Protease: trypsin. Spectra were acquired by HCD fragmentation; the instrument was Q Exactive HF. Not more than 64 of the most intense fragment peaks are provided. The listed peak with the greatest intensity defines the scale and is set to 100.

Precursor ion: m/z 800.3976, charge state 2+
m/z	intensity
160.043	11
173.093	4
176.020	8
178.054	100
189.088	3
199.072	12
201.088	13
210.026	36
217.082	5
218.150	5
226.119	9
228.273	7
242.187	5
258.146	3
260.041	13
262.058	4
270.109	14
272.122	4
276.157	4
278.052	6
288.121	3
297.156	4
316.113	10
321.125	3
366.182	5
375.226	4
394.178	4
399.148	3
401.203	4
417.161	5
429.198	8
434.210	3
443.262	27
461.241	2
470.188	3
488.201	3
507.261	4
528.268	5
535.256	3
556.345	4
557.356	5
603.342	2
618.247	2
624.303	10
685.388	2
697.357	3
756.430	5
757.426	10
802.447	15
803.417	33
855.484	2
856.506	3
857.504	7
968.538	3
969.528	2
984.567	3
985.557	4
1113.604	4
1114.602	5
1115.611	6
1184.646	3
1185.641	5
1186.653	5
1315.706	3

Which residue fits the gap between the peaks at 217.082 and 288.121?
Gap 71.039: alanine (A), residue mass 71.037.

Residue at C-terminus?
K, lysine.

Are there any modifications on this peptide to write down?
The answer is no.

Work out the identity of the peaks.
218.150	y2
443.262	y4
556.345	y5
685.388	y6
756.430	y7
217.082	b2
288.121	b3
417.161	b4
488.201	b5
199.072	b2-H2O
270.109	b3-H2O
399.148	b4-H2O
470.188	b5-H2O
189.088	a2

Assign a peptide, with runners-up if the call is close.
DTAEAEQVAELPQAK
ID confidence: firm

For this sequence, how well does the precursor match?
Since the calculated m/z is 800.3967, the error works out to +1.2 ppm.

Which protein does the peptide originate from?
Probable serine/threonine-protein kinase kinX (LOC112459079, A0A6J1QDG5, Temnothorax curvispinosus), residues 420 to 434; the same sequence is also encoded elsewhere (other genes: 1).